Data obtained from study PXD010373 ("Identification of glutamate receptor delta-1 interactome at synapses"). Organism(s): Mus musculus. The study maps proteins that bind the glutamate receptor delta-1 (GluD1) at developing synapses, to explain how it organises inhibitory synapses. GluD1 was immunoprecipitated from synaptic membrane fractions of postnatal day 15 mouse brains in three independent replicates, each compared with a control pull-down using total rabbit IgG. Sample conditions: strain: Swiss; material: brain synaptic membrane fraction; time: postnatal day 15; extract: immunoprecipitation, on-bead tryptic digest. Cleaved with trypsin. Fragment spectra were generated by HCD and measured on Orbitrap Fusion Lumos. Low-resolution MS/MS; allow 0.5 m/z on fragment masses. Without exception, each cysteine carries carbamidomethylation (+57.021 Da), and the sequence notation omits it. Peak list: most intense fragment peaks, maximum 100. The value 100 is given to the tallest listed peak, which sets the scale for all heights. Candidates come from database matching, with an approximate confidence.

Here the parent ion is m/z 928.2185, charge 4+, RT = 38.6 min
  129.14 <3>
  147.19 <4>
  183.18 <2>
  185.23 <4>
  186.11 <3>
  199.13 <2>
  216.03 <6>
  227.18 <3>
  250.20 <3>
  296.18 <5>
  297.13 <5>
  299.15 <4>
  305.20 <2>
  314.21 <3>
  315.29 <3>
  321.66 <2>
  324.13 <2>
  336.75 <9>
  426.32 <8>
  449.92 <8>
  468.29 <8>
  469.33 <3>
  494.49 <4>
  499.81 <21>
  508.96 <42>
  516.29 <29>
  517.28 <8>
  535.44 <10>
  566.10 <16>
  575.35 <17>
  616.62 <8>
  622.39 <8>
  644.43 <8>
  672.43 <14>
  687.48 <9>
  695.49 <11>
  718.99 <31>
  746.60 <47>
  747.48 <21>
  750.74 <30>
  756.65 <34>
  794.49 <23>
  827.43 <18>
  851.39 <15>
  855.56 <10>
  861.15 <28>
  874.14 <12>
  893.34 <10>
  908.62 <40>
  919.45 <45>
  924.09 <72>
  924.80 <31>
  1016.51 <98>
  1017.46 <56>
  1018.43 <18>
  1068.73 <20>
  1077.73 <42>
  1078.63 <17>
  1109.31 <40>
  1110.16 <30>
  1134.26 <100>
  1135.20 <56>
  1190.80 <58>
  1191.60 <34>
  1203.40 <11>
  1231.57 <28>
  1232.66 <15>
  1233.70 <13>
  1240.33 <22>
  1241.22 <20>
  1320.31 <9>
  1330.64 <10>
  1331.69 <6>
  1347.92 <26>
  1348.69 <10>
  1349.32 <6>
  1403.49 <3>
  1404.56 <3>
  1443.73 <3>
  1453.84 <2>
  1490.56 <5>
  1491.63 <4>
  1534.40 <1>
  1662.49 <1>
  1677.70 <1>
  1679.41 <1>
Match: RTPNNPGNPSNPGPPKTPENSLIVTNPSSTQPNSAK, highly likely, 90%
Mods: none; Elemental formula: C156H253N49O56; Precursor error: -0.2 ppm; Neutral mass: 3708.845 Da
Fragment annotation:
* 147.19 = y(1)
* 305.20 = y(3)
* 516.29 = y(5)
* 644.43 = y(6)
* 919.45 = y(9)
* 1016.51 = y(10)
* 508.96 = y(10)++
* 1231.57 = y(12)
* 616.62 = y(12)++
* 1330.64 = y(13)
* 1443.73 = y(14)
* 851.39 = b(8)
* 426.32 = b(8)++
* 575.35 = b(11)++
* 1077.73 = b(21)++
* 718.99 = b(21)+++
* 1134.26 = b(22)++
* 756.65 = b(22)+++
* 1190.80 = b(23)++
* 794.49 = b(23)+++
* 1240.33 = b(24)++
* 827.43 = b(24)+++
* 861.15 = b(25)+++
* 1347.92 = b(26)++
* 1068.73 = b(21)-H2O++
* 924.09 = precursor-H2O++++
* 517.28 = y(5) iso1
* 1017.46 = y(10) iso1
* 1331.69 = y(13) iso1